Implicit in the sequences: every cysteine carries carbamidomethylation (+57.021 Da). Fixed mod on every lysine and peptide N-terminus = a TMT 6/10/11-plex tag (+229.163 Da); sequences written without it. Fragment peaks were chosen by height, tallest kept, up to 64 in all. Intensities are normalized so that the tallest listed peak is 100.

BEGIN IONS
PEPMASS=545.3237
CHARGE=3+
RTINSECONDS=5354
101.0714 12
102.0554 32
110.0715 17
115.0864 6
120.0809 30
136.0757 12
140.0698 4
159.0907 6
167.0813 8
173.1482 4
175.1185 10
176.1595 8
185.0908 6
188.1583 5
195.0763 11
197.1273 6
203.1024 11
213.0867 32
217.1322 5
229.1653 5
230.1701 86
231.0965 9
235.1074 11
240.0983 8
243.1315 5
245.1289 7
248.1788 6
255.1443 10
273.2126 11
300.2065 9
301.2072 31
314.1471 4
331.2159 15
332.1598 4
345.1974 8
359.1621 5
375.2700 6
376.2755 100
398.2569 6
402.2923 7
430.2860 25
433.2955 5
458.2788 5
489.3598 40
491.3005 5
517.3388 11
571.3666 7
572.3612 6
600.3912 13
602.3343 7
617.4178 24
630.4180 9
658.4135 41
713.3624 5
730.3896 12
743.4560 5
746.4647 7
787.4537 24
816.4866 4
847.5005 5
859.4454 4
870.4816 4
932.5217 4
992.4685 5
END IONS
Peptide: APFLETEQLK (near certain)
PTMs: only the fixed ones | Elemental formula: C70[13C]8H126N14[15N]2O21 | Taxon: Canis lupus | Precursor neutral mass: 1632.949 Da | Order taken from the database: F3-L4
Fragment annotation: 376.2755 [y1], 489.3598 [y2], 617.4178 [y3], 746.4647 [y4], 847.5005 [y5], 301.2072 [b1], 398.2569 [b2], 658.4135 [b4], 787.4537 [b5], 600.3912 [y3-NH3], 273.2126 [a1], 517.3388 [a3], 630.4180 [a4], 203.1024 [int. ET-CO], 213.0867 [int. ET-H2O], 217.1322 [int. PF-CO], 231.0965 [int. ET], 243.1315 [int. LE], 245.1289 [int. PF], 101.0714 [imm(Q)], 102.0554 [imm(E)], 120.0809 [imm(F)], 230.1701 [intact tag]

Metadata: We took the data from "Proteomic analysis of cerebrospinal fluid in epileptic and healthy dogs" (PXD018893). The sample was taken from Canis lupus familiaris. Experimental condition: material: cerebrospinal fluid. Protease for the digest: trypsin. Instrument = Q Exactive Plus.